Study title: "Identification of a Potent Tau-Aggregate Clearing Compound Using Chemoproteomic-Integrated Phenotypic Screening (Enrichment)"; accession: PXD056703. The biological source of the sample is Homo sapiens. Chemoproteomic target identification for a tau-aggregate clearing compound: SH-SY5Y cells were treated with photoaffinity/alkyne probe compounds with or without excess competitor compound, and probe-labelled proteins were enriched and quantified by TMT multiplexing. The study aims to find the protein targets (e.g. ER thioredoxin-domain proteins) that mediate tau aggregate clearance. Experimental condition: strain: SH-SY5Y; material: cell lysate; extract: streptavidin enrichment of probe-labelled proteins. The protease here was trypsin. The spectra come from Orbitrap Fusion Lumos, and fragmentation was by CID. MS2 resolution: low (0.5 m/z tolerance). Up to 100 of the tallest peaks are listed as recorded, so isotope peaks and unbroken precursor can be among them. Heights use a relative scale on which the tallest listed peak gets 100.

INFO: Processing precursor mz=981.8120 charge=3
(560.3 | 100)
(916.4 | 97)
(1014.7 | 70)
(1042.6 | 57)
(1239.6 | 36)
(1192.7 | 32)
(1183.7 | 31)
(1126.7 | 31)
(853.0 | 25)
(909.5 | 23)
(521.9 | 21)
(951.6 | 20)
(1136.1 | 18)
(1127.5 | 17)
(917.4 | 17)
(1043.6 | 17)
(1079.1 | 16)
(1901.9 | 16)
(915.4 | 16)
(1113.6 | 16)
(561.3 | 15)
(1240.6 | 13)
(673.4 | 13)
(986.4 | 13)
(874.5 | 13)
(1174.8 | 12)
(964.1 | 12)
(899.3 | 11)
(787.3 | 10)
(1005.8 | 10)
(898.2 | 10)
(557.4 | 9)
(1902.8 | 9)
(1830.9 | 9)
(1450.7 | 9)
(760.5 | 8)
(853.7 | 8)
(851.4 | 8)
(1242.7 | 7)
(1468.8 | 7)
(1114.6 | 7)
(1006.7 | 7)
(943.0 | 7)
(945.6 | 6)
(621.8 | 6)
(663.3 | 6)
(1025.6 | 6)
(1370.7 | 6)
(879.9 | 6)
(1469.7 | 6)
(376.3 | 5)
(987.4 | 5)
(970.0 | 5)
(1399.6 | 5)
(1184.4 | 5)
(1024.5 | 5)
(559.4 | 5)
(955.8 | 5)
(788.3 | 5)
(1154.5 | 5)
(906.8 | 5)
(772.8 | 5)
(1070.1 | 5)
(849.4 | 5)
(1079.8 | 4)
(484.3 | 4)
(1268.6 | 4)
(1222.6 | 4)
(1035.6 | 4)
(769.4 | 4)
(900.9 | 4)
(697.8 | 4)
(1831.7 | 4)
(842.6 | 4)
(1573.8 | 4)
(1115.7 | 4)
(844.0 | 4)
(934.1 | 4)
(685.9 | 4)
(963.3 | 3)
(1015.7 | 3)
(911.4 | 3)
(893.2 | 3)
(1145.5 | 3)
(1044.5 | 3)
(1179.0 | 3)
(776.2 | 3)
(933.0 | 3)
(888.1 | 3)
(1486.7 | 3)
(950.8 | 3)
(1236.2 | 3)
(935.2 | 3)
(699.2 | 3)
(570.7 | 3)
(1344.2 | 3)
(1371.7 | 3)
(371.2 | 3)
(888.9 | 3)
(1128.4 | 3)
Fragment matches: 376.3: y1 +K(tmt) | 560.3: y3 +PS | 673.4: y4 +L | 760.5: y5 +S | 874.5: y6 +N | 945.6: y7 +A | 1042.6: y8 +P | 521.9: y8++ | 1113.6: y9 +A | 557.4: y9++ | 1242.7: y10 +E | 621.8: y10++ | 1370.7: y12 +GA | 685.9: y12++ | 853.0: y15++ +C(cam)SS | 909.5: y16++ +I | 1014.7: y18++ +PI | 1079.1: y19++ +E | 1236.2: y22++ +DQA | 1344.2: y24++ +ES | 787.3: b8 | 916.4: b9 +E | 1239.6: b12 +PII | 1399.6: b13 +C(cam) | 1486.7: b14 +S | 1573.8: b15 +S | 851.4: b17++ +GA | 1830.9: b18 +E | 1901.9: b19 +A | 951.6: b19++ | 1035.6: b21++ +PA | 1136.1: b23++ +NS | 1192.7: b24++ +L | 1024.5: y8-H2O | 1025.6: y8-NH3 | 899.3: b9-NH3 | 1222.6: b12-NH3 | 1183.7: b24-H2O++ | 561.3: y3 iso1 | 788.3: b8 iso1 | 917.4: b9 iso1 | 1043.6: y8 iso1 | 1240.6: b12 iso1 | 1371.7: y12 iso1 | 1831.7: b18 iso1 | 1902.8: b19 iso1
Rank 1: QGAESDQAEPIIC(cam)SSGAEAPANSLPSK(tmt), 99%
Mods: carbamidomethylation on C13 and a TMT 6/10/11-plex tag on K27 | Elemental formula: C119[13C]4H200N33[15N]O47S | Calculated mass: 2942.4130 Da | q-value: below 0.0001 | Taxon: Homo sapiens | Precursor neutral mass: 2942.414 Da